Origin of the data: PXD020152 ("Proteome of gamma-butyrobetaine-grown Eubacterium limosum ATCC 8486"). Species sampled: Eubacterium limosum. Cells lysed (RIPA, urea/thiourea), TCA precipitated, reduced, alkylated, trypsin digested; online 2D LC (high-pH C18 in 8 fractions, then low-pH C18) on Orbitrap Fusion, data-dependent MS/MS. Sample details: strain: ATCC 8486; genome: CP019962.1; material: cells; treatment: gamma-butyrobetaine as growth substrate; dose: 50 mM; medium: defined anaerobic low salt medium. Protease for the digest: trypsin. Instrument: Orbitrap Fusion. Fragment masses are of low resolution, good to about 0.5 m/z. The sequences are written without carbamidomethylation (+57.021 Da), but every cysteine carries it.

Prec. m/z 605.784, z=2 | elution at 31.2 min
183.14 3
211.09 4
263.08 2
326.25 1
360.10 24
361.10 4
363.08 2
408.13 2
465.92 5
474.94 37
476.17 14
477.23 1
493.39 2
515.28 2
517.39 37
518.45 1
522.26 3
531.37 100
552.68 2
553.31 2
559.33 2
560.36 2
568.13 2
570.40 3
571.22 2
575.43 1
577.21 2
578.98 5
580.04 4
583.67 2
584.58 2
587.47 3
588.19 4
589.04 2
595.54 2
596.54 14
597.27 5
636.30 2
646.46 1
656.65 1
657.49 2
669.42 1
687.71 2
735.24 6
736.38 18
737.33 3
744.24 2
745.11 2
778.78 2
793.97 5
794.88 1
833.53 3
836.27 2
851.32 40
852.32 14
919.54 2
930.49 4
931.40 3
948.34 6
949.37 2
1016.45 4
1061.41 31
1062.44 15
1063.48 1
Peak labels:
y2: 263.08
y3: 360.10
y6: 735.24
y9: 1016.45
b4: 363.08
b7: 736.38
b8: 851.32
b9: 948.34
b9 2+: 474.94
b10: 1061.41
b10 2+: 531.37
y5-H2O: 588.19
b9-H2O: 930.49
p-H2O 2+: 596.54
y3 isotope: 361.10
y5-H2O isotope: 589.04
b7 isotope: 737.33
b8 isotope: 852.32
b9 isotope: 949.37
b10 isotope: 1062.44
Suggested sequence: GHPALEMDPIM
Match probability: 0.99
Modified residues: none | Chemical formula: C52H83N13O16S2 | Explained intensity: 69% | Cleavages seen: 7 of 10 | From protein: CO-methylating acetyl-CoA synthase (acsB, A0AAC9W319) | Precursor neutral mass: 1209.553 Da